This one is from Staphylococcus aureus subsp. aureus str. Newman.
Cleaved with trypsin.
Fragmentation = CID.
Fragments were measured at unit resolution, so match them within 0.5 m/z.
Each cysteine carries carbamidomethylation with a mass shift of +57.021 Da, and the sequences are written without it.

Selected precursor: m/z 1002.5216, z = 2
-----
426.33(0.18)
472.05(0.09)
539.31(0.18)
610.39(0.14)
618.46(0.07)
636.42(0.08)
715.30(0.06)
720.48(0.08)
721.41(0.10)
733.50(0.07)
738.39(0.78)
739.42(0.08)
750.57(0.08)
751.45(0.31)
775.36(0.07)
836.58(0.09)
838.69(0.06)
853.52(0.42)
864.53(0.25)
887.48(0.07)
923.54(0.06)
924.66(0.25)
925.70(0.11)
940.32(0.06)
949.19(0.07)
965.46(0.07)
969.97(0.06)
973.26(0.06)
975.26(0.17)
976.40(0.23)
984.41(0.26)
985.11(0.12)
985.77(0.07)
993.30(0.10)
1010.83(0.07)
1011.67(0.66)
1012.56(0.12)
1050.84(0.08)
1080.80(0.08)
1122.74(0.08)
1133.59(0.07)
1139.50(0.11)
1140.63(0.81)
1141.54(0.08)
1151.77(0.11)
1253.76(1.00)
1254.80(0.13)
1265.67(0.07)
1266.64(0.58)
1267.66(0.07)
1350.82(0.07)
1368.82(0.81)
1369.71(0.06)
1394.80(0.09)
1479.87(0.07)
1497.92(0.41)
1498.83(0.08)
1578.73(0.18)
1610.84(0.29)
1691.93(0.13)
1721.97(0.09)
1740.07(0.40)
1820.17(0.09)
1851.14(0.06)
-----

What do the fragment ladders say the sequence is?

The precursor m/z of 1002.5216 at charge 2+ translates to a neutral mass of 2003.029 Da.

y ions read from the C-terminal end; the starting point is water plus a proton (19.018):
y(n) 426.33: +407.31 = an unread stretch
y(n) 539.31: +112.98 = L/I
y(n) 610.39: +71.08 = A
y(n) 738.39: +128.00 = K/Q
y(n) 853.52: +115.13 = D
y(n) 924.66: +71.14 = A
y(n) 1011.67: +87.01 = S
y(n) 1140.63: +128.96 = E
y(n) 1253.76: +113.13 = L/I
y(n) 1368.82: +115.06 = D
y(n) 1497.92: +129.10 = E
y(n) 1610.84: +112.92 = L/I
y(n) 1740.07: +129.23 = E
Last y ion to MH+: 263.97 = a gap consistent with T + Y

Series: b; read from: N-terminus; start: a proton (1.007):
b(n) 636.42: +635.41 = an unread stretch
b(n) 751.45: +115.03 = D
b(n) 864.53: +113.08 = L/I
b(n) 1080.80: +216.27 = a gap consistent with D + T, or E + S
b(n) 1151.77: +70.97 = A
b(n) 1266.64: +114.87 = D
b(n) 1394.80: +128.16 = K/Q
b(n) 1578.73: +183.93 = a gap consistent with A + L/I, or P + S
b(n) 1691.93: +113.20 = L/I
b(n) 1820.17: +128.24 = K/Q
(MH+ - H2O) less the final b ion: 165.86 = an unread stretch

Reading, N- to C-terminus: [263.97]ELEDLESAD(K/Q)ALL(K/Q)[165.86] (unresolved stretches are given as masses). I and L are not distinguished.

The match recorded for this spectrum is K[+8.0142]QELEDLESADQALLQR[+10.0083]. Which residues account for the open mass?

The gap of 263.97 is K[+8.0142]Q, calculated 264.168.
The gap of 165.86 is R[+10.0083], calculated 166.109.
Total: 2003.029 Da calculated, 2003.029 Da from the precursor.

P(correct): 99%
Fragment assignments:
426.33 y3
539.31 y4
610.39 y5
618.46 b5-18
636.42 b5
720.48 y6-18
721.41 y6-17
733.50 b6-18
738.39 y6
739.42 y6 M+1
751.45 b6
836.58 a7 or y7-17
853.52 y7
864.53 b7
924.66 y8
925.70 y8 M+1
965.46 a8
976.40 b8-17
1011.67 y9
1012.56 y9 M+1
1080.80 b9
1122.74 y10-18
1133.59 b10-18
1140.63 y10
1141.54 y10 M+1
1151.77 b10
1253.76 y11
1254.80 y11 M+1
1266.64 b11
1267.66 b11 M+1
1350.82 y12-18
1368.82 y12
1369.71 y12 M+1
1394.80 b12
1479.87 y13-18
1497.92 y13
1498.83 y13 M+1
1578.73 b14
1610.84 y14
1691.93 b15
1721.97 y15-18
1740.07 y15
1820.17 b16
1851.14 y16-17